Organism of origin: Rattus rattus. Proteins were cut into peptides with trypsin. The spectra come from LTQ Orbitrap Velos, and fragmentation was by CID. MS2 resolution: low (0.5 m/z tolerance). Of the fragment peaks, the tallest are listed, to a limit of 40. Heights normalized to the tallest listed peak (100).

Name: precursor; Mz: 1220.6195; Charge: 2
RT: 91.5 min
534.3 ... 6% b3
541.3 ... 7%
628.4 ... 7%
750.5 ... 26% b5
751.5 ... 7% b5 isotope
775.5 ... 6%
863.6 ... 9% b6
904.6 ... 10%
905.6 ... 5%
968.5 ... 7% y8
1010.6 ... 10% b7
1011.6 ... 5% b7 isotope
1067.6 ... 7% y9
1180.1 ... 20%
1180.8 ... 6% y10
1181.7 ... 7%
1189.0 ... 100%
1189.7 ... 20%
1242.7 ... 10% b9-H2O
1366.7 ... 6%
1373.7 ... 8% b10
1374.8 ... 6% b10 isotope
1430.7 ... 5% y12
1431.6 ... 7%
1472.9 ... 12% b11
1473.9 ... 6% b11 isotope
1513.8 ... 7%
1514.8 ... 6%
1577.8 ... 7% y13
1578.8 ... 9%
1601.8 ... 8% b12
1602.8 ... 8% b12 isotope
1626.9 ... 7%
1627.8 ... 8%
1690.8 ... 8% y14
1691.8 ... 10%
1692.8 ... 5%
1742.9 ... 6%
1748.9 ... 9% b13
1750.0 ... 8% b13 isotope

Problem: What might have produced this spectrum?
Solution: (+304.21)-SAATDIFSYLVEFSPSM(+15.99)VR, probability 99%

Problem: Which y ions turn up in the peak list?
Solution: y8, y9, y10, y12, y13 and y14.

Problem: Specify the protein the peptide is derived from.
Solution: RCG23322, isoform CRA_a (Ppp4r3b, A6JQA6, Rattus norvegicus), residues 381 to 399.